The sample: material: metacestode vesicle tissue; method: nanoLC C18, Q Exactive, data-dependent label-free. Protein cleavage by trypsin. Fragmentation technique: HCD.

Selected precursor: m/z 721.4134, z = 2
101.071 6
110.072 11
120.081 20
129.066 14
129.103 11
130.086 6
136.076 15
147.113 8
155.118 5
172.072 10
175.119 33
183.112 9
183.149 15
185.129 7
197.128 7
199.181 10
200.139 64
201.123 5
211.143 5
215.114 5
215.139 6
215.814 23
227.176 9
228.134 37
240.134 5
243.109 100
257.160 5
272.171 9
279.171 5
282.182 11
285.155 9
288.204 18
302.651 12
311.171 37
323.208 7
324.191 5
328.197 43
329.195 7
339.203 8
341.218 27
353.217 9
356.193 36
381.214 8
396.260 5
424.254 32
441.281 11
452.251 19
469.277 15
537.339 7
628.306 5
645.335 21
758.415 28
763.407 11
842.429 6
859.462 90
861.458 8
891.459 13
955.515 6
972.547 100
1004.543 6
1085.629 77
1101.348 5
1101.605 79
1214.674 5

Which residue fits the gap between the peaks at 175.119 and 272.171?
Observed 97.052, residue mass 97.053, matched to proline (P).

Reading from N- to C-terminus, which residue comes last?
R (arginine).

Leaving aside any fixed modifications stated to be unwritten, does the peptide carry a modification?
No modification to report.

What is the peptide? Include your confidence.
NLLPLQYNLTPR
Estimated confidence: confident, 98%

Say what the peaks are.
Q immonium at 101.071; Y immonium at 136.076; y(1) at 175.119; a(2) at 200.139; b(2) at 228.134; y(2) at 272.171; b(3)-H2O at 323.208; b(3)-NH3 at 324.191; internal PLQ at 339.203; b(3) at 341.218; y(3)-NH3 at 356.193; y(4)-NH3 at 469.277; y(6) at 763.407; y(7) at 891.459; y(8) at 1004.543; y(9) at 1101.605
Looks chimeric with: AGNILITLNNEIR (2+), giving b(2) at 129.066; b(3) at 243.109; y(2) at 288.204; y(5) at 645.335; y(6) at 758.415; y(7) at 859.462; y(8) at 972.547; y(9) at 1085.629